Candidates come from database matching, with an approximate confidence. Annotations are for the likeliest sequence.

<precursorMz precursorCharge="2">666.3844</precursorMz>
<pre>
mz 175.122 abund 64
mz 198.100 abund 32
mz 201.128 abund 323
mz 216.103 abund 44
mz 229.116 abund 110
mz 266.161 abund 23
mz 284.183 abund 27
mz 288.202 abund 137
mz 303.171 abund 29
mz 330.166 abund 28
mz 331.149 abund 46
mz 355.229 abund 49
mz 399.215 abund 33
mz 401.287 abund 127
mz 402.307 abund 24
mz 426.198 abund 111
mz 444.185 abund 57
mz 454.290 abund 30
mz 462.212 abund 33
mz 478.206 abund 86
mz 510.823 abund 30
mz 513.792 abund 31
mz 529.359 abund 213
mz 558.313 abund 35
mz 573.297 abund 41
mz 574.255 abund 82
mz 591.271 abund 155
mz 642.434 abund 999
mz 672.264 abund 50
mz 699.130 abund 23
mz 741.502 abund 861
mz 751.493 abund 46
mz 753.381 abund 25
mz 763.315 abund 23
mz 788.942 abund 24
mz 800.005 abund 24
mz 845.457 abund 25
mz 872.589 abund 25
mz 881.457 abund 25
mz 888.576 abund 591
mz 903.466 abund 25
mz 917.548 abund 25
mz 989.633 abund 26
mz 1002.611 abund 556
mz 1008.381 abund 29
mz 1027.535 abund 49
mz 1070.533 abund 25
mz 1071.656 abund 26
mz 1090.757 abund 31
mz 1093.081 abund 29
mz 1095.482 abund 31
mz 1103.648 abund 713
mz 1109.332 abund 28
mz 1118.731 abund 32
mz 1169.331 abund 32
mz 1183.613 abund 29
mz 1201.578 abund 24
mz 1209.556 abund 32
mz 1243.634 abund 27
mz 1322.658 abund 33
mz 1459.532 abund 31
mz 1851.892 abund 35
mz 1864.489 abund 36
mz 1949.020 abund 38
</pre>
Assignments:
ion	m/z
y5	642.434
y6	741.502
y9	1103.648
y7	888.576
y8	1002.611
b5	591.271
y2	288.202
y3	401.287
b4-H2O	426.198
b2	229.116
b5-NH3	574.255
y1	175.122
b9-NH3	1027.535
b3	330.166
Proposed peptides:
* DITNFVLQLLR (prob. 99%)
Molecular formula: C61H102N16O17; Precursor mass error: -5.0 ppm; Intensity explained: 69%; Cleavages seen: 8 of 10; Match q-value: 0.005; Residues whose order the peaks leave open: D1-I2, L7-Q8

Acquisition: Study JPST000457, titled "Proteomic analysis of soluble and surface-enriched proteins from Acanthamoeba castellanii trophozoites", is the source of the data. Conditions of this sample: organism: Acanthamoeba castellanii; material: trophozoite cells; method: SDS-PAGE gel bands, nanoESI LC-MS/MS. The digesting enzyme was trypsin.